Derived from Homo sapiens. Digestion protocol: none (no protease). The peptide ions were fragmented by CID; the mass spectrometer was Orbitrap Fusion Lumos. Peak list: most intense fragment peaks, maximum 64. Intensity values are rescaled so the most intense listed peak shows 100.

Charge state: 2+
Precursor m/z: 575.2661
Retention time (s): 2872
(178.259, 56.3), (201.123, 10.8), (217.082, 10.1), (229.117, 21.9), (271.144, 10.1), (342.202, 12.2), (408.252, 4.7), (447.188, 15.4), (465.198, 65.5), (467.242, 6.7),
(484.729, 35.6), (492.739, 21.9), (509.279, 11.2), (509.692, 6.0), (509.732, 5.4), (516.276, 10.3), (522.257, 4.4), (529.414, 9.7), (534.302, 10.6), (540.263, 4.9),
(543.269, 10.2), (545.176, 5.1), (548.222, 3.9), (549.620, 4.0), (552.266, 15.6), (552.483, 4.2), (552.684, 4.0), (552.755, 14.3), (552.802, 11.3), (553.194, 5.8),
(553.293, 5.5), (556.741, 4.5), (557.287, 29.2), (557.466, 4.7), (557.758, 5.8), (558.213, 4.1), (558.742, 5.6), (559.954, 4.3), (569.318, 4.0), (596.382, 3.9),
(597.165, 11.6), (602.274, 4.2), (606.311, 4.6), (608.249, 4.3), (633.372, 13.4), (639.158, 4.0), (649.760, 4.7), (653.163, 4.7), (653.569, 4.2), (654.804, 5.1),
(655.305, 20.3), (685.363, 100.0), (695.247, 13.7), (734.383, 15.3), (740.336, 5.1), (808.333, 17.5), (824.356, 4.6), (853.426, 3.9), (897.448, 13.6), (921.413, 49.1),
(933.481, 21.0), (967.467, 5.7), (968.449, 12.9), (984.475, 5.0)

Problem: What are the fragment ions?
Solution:
* 695.247 = y5
* 808.333 = y6 +L
* 921.413 = y7 +L
* 229.117 = b2 +VE
* 342.202 = b3 +L
* 853.426 = b7
* 968.449 = b8 +D
* 484.729 = b8++
* 201.123 = a2
* 543.269 = prec-CH4SO++

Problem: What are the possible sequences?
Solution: VELLM(+15.99)HNDY
Certainty: 99%
Alternative assignments: n/a

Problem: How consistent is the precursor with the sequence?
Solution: The calculated m/z equals 575.2659; accordingly, the error equals +0.4 ppm.